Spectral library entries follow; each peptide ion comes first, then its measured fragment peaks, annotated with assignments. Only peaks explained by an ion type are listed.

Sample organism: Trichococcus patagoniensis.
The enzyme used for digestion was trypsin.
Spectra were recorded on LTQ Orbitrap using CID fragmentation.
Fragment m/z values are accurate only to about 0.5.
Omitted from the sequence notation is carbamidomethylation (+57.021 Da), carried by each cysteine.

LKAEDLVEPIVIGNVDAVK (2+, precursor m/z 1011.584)
peak_mz=539.0; rel_int=6.2; annotation=b5-H2O
peak_mz=557.0; rel_int=7.1; annotation=b5
peak_mz=645.1; rel_int=2.4; annotation=y6
peak_mz=684.2; rel_int=2.5; annotation=y7-H2O
peak_mz=702.2; rel_int=12.3; annotation=y7
peak_mz=703.1; rel_int=2.9; annotation=y7 isotope
peak_mz=751.3; rel_int=9.3; annotation=b7-H2O
peak_mz=769.3; rel_int=33.7; annotation=b7
peak_mz=770.3; rel_int=5.6; annotation=b7 isotope
peak_mz=815.2; rel_int=11.3; annotation=y8
peak_mz=816.3; rel_int=6.2; annotation=y8 isotope
peak_mz=880.4; rel_int=7.9; annotation=b8-H2O
peak_mz=898.3; rel_int=61.3; annotation=b8
peak_mz=899.3; rel_int=13.4; annotation=b8 isotope
peak_mz=914.4; rel_int=8.1; annotation=y9
peak_mz=915.4; rel_int=5.3; annotation=y9 isotope
peak_mz=954.8; rel_int=4.2; annotation=y18 2+
peak_mz=1108.5; rel_int=8.7; annotation=b10
peak_mz=1124.6; rel_int=100.0; annotation=y11
peak_mz=1125.6; rel_int=22.3; annotation=y11 isotope
peak_mz=1207.4; rel_int=15.8; annotation=b11
peak_mz=1208.5; rel_int=7.0; annotation=b11 isotope
peak_mz=1235.5; rel_int=8.8; annotation=y12-H2O
peak_mz=1253.4; rel_int=64.6; annotation=y12
peak_mz=1254.5; rel_int=28.5; annotation=y12 isotope
peak_mz=1352.5; rel_int=28.2; annotation=y13
peak_mz=1353.6; rel_int=10.1; annotation=y13 isotope
peak_mz=1465.9; rel_int=15.2; annotation=y14
peak_mz=1466.8; rel_int=10.2; annotation=y14 isotope
peak_mz=1580.7; rel_int=5.9; annotation=y15
peak_mz=1581.6; rel_int=2.7; annotation=y15 isotope
peak_mz=1590.8; rel_int=4.7; annotation=b15
peak_mz=1705.5; rel_int=9.1; annotation=b16
peak_mz=1706.6; rel_int=2.4; annotation=b16 isotope
peak_mz=1876.0; rel_int=3.4; annotation=b18
ID confidence: confident, 99%